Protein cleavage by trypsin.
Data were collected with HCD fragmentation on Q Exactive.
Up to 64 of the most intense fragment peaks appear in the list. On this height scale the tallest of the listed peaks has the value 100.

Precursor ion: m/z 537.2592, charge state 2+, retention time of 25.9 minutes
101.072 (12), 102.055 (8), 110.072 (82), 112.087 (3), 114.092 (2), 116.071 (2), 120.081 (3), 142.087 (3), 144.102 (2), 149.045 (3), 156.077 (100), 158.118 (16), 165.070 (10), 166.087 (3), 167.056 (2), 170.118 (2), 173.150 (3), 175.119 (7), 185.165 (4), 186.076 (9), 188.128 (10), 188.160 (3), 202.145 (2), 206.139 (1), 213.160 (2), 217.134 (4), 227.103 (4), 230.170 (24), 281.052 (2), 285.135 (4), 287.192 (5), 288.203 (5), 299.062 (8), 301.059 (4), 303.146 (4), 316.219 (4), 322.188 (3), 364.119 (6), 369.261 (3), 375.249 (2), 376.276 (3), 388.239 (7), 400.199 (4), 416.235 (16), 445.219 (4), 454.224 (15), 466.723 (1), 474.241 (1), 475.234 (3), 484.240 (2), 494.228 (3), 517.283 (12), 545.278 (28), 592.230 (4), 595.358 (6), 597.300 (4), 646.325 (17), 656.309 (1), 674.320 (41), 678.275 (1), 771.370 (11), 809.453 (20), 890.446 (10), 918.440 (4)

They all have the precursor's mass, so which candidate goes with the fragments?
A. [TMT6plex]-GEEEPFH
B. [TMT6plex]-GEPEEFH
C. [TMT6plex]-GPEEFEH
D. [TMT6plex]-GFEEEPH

A - [TMT6plex]-GEEEPFH.

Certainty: 98%
Fragment ions: 102.055 (imm. E), 110.072 (imm. H), 120.081 (imm. F), 156.077 (y1), 227.103 (int(EP)), 230.170 (whole tag), 285.135 (y2-H2O), 287.192 (b1), 303.146 (y2), 388.239 (a2), 400.199 (y3), 416.235 (b2), 517.283 (a3), 545.278 (b3), 646.325 (a4), 656.309 (b4-H2O), 674.320 (b4), 771.370 (b5), 890.446 (a6), 918.440 (b6)